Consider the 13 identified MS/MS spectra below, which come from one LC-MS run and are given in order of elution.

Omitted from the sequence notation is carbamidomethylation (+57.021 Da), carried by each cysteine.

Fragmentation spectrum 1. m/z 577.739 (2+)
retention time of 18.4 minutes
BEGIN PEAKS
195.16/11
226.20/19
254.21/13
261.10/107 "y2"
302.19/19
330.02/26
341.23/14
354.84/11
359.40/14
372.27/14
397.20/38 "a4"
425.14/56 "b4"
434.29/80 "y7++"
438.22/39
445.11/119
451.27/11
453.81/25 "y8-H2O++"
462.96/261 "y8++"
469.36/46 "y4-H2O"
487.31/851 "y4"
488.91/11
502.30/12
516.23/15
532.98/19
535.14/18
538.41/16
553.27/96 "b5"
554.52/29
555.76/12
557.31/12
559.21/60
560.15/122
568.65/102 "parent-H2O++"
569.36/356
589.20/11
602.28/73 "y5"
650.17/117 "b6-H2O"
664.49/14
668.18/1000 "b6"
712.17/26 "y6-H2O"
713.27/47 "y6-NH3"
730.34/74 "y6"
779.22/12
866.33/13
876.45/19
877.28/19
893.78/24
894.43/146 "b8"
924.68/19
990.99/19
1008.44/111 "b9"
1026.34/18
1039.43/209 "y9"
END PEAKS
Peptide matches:
* DDGHQDPENK 0.99

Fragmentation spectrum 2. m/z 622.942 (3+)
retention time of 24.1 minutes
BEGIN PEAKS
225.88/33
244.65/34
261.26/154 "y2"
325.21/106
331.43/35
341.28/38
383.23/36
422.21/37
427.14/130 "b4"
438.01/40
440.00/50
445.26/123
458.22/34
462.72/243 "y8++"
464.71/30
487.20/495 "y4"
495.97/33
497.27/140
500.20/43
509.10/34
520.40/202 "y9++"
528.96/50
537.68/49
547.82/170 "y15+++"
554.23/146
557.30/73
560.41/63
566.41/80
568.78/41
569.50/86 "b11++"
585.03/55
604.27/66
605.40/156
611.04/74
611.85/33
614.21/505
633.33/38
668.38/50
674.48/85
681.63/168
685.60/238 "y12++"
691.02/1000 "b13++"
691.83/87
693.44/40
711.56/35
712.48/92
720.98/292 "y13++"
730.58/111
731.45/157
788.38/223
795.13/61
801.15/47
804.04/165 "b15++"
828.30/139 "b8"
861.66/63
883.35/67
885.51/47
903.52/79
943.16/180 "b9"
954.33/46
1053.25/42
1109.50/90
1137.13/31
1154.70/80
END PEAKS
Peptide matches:
* [-17.0265]-QDTVASKDDGHQDPENK 0.99

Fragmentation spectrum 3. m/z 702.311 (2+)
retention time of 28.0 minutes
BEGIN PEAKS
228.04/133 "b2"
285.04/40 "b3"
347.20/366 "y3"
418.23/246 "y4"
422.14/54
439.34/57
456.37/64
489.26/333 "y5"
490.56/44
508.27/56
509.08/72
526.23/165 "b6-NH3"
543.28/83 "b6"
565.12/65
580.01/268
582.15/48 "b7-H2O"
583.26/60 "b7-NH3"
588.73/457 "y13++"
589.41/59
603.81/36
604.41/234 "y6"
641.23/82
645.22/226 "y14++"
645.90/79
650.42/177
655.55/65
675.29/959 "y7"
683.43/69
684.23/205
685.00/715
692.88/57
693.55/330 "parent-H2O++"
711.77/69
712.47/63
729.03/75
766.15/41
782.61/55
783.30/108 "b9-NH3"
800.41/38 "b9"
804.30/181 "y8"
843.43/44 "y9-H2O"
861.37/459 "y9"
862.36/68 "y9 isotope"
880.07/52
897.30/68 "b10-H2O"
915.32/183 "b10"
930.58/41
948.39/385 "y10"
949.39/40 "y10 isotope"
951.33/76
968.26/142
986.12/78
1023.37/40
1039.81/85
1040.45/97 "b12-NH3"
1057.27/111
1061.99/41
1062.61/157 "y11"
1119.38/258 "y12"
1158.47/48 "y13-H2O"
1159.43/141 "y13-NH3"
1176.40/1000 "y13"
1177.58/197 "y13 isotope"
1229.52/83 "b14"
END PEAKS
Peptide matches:
* NLGGNSGEADAAGDR 0.99

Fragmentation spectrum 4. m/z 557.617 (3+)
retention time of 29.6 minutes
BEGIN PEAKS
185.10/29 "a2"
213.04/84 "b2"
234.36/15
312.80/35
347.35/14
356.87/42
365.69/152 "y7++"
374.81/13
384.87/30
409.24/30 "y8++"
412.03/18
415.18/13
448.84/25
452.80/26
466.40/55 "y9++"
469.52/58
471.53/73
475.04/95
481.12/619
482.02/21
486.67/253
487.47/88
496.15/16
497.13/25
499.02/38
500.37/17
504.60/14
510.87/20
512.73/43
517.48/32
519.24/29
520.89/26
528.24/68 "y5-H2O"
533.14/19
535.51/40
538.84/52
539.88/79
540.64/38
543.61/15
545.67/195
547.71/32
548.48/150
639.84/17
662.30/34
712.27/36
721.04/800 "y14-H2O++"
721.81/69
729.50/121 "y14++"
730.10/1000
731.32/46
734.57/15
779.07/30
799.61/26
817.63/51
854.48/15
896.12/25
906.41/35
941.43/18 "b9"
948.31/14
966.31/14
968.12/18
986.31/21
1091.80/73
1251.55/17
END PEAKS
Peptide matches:
* VIPNTNTNSPSTNSPK 0.90

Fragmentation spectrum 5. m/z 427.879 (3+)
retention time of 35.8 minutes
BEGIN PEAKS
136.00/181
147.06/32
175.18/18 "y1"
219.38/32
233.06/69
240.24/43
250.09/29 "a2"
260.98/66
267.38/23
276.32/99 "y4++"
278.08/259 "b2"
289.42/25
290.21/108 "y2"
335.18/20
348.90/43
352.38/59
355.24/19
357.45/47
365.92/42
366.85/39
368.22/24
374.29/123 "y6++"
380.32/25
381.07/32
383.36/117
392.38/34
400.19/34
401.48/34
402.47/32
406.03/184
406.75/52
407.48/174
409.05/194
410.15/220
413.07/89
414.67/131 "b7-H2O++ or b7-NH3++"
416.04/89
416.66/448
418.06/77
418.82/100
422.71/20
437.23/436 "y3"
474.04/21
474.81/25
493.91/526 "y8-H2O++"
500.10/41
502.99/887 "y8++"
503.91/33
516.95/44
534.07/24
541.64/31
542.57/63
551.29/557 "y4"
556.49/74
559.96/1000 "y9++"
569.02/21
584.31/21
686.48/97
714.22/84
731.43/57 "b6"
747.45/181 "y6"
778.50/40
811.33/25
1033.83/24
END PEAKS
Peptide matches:
* YNEKPVNFDR 0.99

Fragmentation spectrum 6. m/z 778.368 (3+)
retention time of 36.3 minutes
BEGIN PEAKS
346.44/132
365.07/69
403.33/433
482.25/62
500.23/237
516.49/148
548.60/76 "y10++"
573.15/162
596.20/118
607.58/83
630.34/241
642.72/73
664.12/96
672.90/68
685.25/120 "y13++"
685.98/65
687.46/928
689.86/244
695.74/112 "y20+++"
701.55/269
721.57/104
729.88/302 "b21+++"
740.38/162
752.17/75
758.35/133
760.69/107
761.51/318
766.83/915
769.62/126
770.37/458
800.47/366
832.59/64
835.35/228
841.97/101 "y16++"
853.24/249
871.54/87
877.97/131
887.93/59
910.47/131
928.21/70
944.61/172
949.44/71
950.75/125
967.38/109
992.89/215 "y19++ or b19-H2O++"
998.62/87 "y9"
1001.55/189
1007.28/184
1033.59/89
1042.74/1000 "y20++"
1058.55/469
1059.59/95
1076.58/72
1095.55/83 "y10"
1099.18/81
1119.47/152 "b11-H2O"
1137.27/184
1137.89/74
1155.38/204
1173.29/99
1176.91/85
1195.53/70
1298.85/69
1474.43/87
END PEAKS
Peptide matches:
* FTTDDAQSVATTPHGSEKEPSK 0.90

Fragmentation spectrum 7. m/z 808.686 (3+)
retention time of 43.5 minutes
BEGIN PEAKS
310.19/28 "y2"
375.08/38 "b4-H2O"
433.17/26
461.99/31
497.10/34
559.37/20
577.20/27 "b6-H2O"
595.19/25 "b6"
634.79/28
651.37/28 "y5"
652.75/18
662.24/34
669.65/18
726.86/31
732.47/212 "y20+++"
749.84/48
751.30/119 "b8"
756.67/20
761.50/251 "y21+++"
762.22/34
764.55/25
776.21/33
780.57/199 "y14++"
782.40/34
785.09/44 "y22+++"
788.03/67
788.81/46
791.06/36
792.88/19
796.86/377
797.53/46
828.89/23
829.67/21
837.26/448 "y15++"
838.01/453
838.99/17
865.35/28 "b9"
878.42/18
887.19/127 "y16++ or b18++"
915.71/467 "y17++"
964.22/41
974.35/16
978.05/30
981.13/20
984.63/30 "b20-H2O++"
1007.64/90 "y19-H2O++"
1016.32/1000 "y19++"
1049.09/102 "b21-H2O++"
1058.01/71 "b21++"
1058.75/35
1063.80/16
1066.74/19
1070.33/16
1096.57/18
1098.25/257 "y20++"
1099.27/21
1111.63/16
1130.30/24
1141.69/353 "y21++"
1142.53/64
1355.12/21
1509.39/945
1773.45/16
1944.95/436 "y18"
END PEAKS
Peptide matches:
* AASYSDGVNGEM[+15.9949]YAGAGRPDEYK 0.99

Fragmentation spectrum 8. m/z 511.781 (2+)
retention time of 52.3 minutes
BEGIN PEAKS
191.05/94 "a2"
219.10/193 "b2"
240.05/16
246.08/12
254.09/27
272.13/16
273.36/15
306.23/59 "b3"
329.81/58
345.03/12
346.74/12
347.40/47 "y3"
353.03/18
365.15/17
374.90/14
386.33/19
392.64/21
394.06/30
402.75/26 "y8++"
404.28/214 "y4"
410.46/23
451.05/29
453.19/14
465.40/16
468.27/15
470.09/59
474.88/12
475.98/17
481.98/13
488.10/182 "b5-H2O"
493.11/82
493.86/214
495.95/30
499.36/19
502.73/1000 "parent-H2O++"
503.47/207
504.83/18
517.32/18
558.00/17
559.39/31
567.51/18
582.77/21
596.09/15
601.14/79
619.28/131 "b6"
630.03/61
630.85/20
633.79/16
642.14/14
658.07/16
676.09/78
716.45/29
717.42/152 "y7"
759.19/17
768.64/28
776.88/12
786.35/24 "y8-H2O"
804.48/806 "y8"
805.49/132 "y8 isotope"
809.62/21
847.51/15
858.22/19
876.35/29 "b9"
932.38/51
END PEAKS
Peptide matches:
* SMSSLIGTVK 0.99

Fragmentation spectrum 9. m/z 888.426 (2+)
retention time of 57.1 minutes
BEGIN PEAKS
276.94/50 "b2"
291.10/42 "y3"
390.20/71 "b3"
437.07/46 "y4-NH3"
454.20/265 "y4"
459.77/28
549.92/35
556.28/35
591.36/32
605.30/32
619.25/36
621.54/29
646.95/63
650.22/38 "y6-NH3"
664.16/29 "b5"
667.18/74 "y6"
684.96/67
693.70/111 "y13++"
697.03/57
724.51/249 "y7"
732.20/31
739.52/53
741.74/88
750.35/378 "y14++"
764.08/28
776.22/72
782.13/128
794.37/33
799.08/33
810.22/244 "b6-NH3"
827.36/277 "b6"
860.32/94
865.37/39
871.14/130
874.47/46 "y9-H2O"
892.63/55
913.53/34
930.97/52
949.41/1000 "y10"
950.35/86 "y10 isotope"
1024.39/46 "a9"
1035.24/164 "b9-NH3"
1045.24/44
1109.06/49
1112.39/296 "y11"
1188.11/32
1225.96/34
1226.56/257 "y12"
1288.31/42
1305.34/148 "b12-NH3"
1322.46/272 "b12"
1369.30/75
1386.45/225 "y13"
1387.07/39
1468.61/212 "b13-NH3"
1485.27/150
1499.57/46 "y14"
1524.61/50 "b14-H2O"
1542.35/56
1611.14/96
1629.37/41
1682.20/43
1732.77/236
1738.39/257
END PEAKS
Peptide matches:
* LYICNYGPAGNVYGSK 0.99

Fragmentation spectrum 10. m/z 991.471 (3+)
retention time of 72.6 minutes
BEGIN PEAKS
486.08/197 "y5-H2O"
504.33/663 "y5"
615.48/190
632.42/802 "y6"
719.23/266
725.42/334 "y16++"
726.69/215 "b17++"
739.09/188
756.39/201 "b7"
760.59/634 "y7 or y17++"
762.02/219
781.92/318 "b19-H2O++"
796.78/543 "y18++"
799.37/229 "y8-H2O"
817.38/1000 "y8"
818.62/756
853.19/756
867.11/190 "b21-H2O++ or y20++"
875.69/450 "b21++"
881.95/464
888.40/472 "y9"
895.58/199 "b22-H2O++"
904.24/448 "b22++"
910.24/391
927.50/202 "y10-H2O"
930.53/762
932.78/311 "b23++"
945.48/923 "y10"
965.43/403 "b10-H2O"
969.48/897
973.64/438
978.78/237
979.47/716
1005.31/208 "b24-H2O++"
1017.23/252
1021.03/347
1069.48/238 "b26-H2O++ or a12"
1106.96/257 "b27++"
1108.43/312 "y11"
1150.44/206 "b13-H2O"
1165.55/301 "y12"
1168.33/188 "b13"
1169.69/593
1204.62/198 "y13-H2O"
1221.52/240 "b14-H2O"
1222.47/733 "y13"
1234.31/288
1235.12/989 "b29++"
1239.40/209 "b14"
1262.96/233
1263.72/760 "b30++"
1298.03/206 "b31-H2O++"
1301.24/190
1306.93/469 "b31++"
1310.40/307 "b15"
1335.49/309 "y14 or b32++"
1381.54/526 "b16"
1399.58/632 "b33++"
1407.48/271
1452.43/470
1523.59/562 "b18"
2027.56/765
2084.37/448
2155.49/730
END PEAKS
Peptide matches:
* GQGQQEQGGLGGAAAAAAGGLGGYGAGQQGSGQR 0.99

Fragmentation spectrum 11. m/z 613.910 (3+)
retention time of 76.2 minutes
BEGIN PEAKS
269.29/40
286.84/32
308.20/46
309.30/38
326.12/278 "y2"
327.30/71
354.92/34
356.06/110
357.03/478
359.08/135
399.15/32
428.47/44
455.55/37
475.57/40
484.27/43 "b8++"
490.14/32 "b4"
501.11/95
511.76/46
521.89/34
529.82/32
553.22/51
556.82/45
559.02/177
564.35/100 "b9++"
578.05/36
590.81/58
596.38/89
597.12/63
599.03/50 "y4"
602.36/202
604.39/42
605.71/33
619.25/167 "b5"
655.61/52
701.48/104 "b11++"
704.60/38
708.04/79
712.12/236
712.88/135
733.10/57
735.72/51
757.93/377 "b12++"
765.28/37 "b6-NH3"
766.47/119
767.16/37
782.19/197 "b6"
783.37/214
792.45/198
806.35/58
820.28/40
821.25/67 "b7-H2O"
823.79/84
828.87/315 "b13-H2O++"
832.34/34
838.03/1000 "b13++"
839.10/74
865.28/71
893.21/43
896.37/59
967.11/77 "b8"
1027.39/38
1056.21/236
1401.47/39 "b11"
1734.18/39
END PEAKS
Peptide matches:
* VEFNEYGQCNCICF 0.90

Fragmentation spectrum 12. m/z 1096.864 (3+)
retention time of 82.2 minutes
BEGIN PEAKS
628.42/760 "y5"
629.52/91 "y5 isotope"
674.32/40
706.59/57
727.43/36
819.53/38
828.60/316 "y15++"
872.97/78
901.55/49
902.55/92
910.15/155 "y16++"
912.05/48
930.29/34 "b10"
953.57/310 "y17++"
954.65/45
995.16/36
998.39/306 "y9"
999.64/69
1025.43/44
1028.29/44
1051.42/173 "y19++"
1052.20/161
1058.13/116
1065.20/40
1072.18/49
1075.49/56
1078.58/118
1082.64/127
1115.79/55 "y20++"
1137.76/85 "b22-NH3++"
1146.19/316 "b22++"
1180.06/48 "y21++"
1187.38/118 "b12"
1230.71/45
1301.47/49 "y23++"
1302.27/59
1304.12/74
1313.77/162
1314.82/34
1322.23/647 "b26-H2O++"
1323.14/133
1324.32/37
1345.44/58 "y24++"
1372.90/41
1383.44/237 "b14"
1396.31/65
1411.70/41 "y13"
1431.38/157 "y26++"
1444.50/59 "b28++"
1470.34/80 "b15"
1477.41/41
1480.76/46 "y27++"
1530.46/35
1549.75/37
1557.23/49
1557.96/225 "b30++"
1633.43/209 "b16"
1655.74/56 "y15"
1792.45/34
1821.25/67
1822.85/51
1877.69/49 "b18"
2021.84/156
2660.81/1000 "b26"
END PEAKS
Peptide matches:
* AADAVATSNEEKPVSYPFGNNQPSSVPENIR 0.99

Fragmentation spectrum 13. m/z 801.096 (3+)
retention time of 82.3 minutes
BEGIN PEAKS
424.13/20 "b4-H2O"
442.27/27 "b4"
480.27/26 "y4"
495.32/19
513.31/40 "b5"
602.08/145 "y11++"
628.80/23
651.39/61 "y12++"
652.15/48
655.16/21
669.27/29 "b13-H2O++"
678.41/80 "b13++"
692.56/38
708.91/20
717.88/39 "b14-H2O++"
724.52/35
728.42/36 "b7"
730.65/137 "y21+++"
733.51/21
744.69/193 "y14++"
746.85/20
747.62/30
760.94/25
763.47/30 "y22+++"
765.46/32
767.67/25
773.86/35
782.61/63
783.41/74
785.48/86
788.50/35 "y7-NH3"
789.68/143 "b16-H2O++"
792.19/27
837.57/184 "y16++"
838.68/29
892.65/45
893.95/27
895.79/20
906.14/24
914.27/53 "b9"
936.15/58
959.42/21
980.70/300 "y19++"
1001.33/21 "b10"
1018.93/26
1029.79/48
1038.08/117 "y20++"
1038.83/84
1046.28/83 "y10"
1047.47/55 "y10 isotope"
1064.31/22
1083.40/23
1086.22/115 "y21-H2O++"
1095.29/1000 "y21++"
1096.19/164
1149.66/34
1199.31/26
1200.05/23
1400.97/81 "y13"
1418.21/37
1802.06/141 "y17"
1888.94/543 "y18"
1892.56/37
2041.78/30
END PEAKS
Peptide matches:
* LVNDASQSVSVVRPGSPIDVYAK 0.99

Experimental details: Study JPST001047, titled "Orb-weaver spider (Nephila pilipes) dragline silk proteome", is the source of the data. Sample species: Nephila pilipes. Proteomic characterisation of dragline silk from the orb-weaver spider Nephila pilipes. Three silk samples were each analysed in three repeated injections; there are no experimental groups. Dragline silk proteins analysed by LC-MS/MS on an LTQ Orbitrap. Conditions of this sample: material: dragline silk. Digestion was done with trypsin. The measurements were made on LTQ Orbitrap. Low-resolution MS/MS; allow 0.5 m/z on fragment masses.